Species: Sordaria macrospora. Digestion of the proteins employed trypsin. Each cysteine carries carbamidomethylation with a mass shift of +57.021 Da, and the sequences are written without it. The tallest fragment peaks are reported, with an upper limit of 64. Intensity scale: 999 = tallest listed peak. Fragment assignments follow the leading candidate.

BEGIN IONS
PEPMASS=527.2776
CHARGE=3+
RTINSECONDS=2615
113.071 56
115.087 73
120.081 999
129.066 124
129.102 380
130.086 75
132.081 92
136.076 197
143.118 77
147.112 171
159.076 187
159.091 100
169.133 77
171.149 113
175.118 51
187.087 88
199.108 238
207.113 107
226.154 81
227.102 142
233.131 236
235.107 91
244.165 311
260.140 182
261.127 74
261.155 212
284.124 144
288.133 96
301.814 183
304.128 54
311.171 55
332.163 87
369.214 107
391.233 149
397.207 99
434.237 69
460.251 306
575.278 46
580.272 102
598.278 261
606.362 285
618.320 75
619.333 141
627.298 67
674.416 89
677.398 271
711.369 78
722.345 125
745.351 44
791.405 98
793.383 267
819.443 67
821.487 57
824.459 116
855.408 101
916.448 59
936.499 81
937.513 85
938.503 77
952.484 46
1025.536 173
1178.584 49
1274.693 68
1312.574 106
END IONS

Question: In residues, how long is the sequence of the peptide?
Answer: Its length is 15 residues.

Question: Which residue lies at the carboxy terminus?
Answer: Lysine, symbol K.

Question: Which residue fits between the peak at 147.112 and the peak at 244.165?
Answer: The step is 97.053; proline (P) has residue mass 97.053 and matches it.

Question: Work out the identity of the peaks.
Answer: 147.112 y1 +K, 244.165 y2 +P, 391.233 y3 +F, 606.362 y5 +SK, 677.398 y6 +A, 824.459 y7 +F, 938.503 y8 +N, 1025.536 y9 +S, 711.369 y13^2, 159.076 b2 +AS, 129.102 y1-H2O, 130.086 y1-NH3, 226.154 y2-H2O, 284.124 internal-PEG, 397.207 internal-PEGI, 434.237 internal-FASK, 460.251 internal-SKFP, 598.278 internal-PEGISN, 120.081 imm(F)

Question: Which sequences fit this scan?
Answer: ASPEGISNFASKFPK
Match confidence: 0.99
Could also be: none found

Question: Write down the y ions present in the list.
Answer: y1, y2, y3, y5, y6, y7, y8, y9 and y13.